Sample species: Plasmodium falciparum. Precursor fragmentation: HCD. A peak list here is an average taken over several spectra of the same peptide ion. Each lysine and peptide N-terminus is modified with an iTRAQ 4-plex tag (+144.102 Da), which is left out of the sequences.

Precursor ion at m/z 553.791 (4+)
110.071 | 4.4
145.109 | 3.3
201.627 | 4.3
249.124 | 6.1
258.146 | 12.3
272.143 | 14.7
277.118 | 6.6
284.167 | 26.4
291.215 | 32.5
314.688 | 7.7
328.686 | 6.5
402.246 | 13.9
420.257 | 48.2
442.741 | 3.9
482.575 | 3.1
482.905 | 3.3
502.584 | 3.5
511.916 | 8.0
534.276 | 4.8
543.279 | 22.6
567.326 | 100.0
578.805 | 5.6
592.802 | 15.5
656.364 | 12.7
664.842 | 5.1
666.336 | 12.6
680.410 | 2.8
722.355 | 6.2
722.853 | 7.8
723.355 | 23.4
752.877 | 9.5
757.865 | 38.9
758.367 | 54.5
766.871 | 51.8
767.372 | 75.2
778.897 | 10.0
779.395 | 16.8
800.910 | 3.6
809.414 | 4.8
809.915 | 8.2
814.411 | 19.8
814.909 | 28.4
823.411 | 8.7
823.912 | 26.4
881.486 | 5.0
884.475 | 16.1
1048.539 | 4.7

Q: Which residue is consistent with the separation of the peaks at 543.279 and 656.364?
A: The distance between the peaks is 113.085, which fits the residue mass of leucine or isoleucine (L/I), 113.084.

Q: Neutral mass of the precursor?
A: 2211.135 Da, obtained as 4 × (m/z − 1.00728).

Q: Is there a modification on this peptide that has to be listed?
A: Modifications to report: none.

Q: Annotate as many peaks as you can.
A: y1+ at 291.215 | y2+ at 420.257 | y3+ at 567.326 | y3++ at 284.167 | y4+ at 680.410 | y6+ at 881.486 | y9++ at 664.842 | y10++ at 722.355 | y11++ at 778.897 | b3+ at 543.279 | b3++ at 272.143 | b4+ at 656.364 | b4++ at 328.686 | b6+ at 884.475 | b6++ at 442.741 | b8++ at 592.802 | b9++ at 666.336 | b10++ at 723.355 | b10+++ at 482.575 | b11++ at 766.871 | b12++ at 823.411 | y2-H2O+ at 402.246 | y2-H2O++ at 201.627 | b11-H2O++ at 757.865 | b11-NH3++ at 758.367 | b12-H2O++ at 814.411 | b12-NH3++ at 814.909 | FE-CO internal at 249.124 | FE internal at 277.118 | imm. H at 110.071 | intact tag at 145.109 | b10+++ 13C at 482.905 | y10++ 13C at 722.853 | b11++ 13C at 767.372 | y11++ 13C at 779.395

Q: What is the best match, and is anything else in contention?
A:
#1 HNFLLDYHFNSIFEK | 0.99

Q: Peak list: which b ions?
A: b3, b4, b6, b8, b9, b10, b11 and b12.

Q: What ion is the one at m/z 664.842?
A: The ion y9++ gives the peak at m/z 664.842; it corresponds to the last 9 residues (YHFNSIFEK), charge 2+.

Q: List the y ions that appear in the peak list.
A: y1, y2, y3, y4, y6, y9, y10 and y11.